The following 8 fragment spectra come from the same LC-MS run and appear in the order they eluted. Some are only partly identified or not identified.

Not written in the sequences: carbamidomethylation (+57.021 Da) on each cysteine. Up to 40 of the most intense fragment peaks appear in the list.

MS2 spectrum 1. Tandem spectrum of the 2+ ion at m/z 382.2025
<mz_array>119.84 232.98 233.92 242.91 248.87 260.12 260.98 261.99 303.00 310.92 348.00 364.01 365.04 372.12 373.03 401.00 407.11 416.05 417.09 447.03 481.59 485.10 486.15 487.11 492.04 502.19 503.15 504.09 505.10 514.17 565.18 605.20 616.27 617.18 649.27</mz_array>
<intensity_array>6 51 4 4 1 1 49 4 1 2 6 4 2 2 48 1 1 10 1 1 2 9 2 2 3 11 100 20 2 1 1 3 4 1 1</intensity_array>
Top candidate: FLSPGDK (fairly high, 90%)
Calculated monoisotopic mass: 762.3912 Da; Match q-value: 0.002; Observed mass: 762.390 Da
Labelled peaks:
232.98 a_2
260.98 b_2
261.99 y_2
348.00 b_3
373.03 p-H2O(2+)
416.05 y_4
485.10 y_5-H2O
502.19 b_5
503.15 y_5
504.09 y_5 isotope
616.27 y_6

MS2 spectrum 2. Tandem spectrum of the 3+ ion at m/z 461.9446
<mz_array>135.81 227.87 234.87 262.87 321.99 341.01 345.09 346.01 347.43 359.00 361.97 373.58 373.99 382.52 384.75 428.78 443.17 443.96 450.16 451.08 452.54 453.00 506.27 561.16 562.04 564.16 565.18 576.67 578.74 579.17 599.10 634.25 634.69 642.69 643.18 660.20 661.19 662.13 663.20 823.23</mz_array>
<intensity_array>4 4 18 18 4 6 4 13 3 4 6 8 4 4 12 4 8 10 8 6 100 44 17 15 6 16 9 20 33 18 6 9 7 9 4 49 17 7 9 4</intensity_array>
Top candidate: no reliable match
Observed mass: 1382.812 Da

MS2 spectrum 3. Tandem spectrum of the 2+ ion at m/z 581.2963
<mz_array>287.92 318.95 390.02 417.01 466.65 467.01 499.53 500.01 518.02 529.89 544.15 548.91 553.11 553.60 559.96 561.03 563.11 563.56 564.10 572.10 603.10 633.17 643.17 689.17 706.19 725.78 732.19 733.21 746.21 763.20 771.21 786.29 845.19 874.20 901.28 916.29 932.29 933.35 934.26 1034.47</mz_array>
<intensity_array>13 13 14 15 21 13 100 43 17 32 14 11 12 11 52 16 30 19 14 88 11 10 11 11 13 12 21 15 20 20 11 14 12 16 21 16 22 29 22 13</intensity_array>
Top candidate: YPDGQAIELR (medium, 70%)
Observed mass: 1160.578 Da
Labelled peaks:
287.92 y_2
417.01 y_3
499.53 y_9(2+)
572.10 p-H2O(2+)
786.29 y_7
874.20 b_8
901.28 y_8

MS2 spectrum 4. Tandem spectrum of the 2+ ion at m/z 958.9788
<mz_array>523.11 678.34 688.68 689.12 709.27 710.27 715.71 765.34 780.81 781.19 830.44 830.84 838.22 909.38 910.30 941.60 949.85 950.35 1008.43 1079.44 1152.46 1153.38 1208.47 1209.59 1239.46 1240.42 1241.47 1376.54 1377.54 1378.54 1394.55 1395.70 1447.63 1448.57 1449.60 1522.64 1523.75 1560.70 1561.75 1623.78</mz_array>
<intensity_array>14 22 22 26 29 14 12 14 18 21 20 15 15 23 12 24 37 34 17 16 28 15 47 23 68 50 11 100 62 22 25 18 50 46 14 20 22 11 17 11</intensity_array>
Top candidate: unassigned
Observed mass: 1915.943 Da

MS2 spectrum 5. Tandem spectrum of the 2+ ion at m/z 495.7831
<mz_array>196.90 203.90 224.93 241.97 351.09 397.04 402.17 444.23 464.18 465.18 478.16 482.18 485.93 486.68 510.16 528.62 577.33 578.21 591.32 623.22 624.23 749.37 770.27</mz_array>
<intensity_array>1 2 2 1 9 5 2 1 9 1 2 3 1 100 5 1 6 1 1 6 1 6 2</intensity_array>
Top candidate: QLGDILFGK (fairly high, 85%)
Calculated monoisotopic mass: 989.5546 Da; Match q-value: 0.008; Observed mass: 989.552 Da
Labelled peaks:
203.90 y_2
351.09 y_3
397.04 b_4-NH3
464.18 y_4
465.18 y_4 isotope
486.68 p-H2O(2+)
510.16 b_5-NH3
577.33 y_5
578.21 y_5 isotope
623.22 b_6-NH3
624.23 b_6-NH3 isotope
749.37 y_7
770.27 b_7-NH3

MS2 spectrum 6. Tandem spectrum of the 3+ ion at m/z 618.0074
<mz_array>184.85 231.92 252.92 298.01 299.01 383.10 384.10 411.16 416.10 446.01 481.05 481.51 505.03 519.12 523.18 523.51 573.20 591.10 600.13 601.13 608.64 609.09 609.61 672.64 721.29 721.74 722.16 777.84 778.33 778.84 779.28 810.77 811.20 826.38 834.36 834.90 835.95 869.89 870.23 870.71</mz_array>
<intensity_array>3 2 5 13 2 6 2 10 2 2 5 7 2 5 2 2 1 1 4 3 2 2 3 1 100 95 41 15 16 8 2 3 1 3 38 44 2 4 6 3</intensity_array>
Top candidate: LALLPWLYDHAIVDGR (high, 99%)
Calculated monoisotopic mass: 1851.0043 Da; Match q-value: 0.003; Observed mass: 1851.000 Da
Labelled peaks:
184.85 b_2
298.01 b_3
411.16 b_4
446.01 y_4
523.18 y_9(2+)
721.29 y_12(2+)
778.33 y_13(2+)
810.77 b_14(2+)
834.90 y_14(2+)
869.89 y_15(2+)

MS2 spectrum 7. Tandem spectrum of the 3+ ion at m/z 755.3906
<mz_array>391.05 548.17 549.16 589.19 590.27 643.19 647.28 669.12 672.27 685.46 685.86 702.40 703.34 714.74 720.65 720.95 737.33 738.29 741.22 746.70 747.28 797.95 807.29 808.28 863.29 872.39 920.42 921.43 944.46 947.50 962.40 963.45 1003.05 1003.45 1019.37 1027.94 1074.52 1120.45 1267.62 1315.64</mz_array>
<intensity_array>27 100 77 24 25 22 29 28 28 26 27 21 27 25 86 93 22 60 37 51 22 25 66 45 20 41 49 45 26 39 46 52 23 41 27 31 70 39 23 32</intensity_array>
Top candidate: no confident match
Observed mass: 2263.150 Da

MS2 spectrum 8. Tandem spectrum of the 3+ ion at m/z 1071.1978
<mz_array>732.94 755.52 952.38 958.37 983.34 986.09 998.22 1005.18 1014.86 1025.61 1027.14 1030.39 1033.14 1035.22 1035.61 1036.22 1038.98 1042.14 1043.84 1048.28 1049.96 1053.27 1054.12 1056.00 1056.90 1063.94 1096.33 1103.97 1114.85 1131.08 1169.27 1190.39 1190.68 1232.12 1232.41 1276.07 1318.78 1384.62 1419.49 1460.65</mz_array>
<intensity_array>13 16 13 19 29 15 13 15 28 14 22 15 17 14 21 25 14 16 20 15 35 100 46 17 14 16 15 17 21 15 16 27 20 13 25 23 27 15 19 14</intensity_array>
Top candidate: unassigned
Observed mass: 3210.572 Da

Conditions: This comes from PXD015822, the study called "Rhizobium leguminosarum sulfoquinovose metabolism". Species sampled: Rhizobium cf. leguminosarum. Recorded for this sample: material: whole cell lysate; treatment: sulfoquinovose. Digestion protease: trypsin. Acquisition details: instrument LTQ Orbitrap Elite, fragmentation CID. MS2 resolution: low (0.5 m/z tolerance).